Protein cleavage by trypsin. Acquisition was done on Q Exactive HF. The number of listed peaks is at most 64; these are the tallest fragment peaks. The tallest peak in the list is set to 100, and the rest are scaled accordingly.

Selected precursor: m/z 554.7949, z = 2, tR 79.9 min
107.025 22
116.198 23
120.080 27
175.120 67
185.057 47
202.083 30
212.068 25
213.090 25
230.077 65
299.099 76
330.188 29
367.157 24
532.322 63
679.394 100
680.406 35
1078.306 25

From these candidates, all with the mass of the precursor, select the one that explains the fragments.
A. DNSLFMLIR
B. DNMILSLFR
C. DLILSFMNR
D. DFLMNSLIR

Selected: A, DNSLFMLIR. Ion types: b and y; matched: 4 for A, 2 for B, 1 for C and 1 for D.

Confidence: very high
Labelled peaks:
175.120 → y1
532.322 → y4
679.394 → y5
230.077 → b2
212.068 → b2-H2O
299.099 → b3-H2O
202.083 → a2
120.080 → imm. F